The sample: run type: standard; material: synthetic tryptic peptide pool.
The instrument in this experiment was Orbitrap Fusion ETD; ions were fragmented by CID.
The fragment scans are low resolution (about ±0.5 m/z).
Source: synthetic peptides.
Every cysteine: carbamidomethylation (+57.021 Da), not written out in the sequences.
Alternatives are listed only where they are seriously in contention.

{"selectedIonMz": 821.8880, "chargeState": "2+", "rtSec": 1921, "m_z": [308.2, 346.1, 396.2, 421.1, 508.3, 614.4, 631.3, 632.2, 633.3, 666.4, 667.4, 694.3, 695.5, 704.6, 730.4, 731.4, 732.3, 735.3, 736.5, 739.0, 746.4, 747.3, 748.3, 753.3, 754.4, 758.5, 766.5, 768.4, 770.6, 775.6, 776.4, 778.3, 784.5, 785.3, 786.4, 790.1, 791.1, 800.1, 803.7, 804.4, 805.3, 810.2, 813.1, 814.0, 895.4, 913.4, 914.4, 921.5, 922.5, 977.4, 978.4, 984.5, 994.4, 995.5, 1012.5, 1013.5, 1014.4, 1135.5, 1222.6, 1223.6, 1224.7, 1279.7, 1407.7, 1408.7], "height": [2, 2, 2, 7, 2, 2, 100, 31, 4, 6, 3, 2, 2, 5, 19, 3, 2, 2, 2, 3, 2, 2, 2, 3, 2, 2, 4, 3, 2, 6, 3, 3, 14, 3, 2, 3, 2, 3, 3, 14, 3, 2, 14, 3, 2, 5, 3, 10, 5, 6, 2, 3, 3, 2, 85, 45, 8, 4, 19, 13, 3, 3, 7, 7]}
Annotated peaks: 421.1 -> y4; 631.3 -> y6; 730.4 -> y7; 977.4 -> y9; 1135.5 -> y11; 308.2 -> b3; 508.3 -> b5; 666.4 -> b7; 753.3 -> b8; 913.4 -> b9; 1012.5 -> b10; 1279.7 -> b13; 1407.7 -> b14; 346.1 -> y3-H2O; 735.3 -> b8-H2O; 895.4 -> b9-H2O; 994.4 -> b10-H2O; 984.5 -> a10; 784.5 -> b15^2+ or y15-H2O^2+; 1222.6 -> b12 or y12; 813.1 -> p-H2O^2+; 632.2 -> y6 13C; 667.4 -> b7 13C; 731.4 -> y7 13C; 914.4 -> b9 13C; 978.4 -> y9 13C; 995.5 -> b10-H2O 13C; 1013.5 -> b10 13C; 1408.7 -> b14 13C
Peptide call: GHILSGTSCVPLGQCG
P(correct): 0.99
Mods: only the fixed ones
Elemental formula: C67H111N21O23S2
Mass error: +0.7 ppm
Intensity explained: 75%
Bond coverage: 9 of 15
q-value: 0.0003
Stretches of unproven order: G1-I3, L4-S5, G6-T7, P11-L12, C15-G16